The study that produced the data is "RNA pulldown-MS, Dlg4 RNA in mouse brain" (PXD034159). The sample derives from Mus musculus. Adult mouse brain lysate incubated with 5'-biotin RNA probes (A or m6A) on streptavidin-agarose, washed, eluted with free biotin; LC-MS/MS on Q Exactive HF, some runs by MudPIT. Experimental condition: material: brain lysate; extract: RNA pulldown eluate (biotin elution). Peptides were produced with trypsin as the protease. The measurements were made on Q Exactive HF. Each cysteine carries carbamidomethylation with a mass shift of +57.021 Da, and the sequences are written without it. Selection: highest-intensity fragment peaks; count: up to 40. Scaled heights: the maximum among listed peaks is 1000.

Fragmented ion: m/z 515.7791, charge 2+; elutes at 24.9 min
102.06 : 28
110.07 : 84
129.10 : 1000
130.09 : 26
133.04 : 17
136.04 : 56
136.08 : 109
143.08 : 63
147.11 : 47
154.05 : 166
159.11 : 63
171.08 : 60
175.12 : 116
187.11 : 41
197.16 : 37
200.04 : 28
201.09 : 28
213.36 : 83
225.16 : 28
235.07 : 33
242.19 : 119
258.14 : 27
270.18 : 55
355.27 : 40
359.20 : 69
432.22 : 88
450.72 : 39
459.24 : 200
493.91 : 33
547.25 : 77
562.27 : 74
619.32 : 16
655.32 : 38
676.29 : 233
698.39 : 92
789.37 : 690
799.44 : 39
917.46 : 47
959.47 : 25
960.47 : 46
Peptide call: LKIEDQER (confidence 0.99)
Molecular formula: C43H75N13O16 | Intensity explained: 41% | Bonds covered: 6 of 7 | Precursor neutral mass: 1029.544 Da
Ions assigned:
789.37  y6
676.29  y5
459.24  y7 2+
242.19  b2
175.12  y1
432.22  y3
547.25  y4
917.46  y7
355.27  b3
450.72  y7-NH3 2+
225.16  b2-NH3
102.06  immonium E